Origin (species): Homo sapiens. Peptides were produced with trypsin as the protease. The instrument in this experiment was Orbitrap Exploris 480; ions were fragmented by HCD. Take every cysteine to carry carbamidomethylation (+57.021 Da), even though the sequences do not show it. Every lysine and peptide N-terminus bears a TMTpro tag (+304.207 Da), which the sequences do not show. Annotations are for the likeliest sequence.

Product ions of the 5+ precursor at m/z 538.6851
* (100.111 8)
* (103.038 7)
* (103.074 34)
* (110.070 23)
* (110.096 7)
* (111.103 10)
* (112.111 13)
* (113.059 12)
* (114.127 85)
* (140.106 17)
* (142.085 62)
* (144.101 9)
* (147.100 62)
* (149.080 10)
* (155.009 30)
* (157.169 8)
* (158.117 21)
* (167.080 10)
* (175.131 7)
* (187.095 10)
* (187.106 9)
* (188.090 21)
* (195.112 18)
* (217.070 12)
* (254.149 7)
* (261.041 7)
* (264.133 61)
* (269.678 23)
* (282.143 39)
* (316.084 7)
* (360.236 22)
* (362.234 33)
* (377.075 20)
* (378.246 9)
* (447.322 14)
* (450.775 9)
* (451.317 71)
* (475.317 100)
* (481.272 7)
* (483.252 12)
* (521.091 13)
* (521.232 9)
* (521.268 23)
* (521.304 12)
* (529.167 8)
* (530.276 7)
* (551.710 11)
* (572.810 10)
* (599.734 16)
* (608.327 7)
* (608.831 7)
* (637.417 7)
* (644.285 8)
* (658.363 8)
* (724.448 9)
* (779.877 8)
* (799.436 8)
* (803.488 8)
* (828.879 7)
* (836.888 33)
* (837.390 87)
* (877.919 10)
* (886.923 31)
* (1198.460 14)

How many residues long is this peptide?
Length: 19 residues.

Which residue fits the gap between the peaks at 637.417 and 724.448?
Peak-to-peak difference 87.031; matches serine (S), residue mass 87.032.

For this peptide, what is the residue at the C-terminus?
K (lysine).

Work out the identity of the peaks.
{"y1": 451.317, "y2^2+": 269.678, "y3": 637.417, "y4": 724.448, "b1": 362.234, "b2": 475.317, "b8^2+": 572.810, "b9^2+": 608.327, "b12^2+": 836.888, "y5-H2O": 803.488, "y6-H2O^2+": 450.775, "a2": 447.322, "internal PPS-H2O": 264.133, "internal PPS": 282.143, "internal AVY(+79.97)D": 529.167, "internal PSNHHA": 644.285, "Imm-H": 110.070, "b9^2+ M+1": 608.831}

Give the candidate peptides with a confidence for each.
GLPPSNHHAVY(+79.97)DVPPSVSK (0.99)

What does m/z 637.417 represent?
m/z 637.417, ion y3, the last 3 residues (VSK), charge 1+.

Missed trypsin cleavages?
Missed cleavages: none.

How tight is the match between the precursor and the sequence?
We calculate m/z 538.6857, so the error is -1.1 ppm.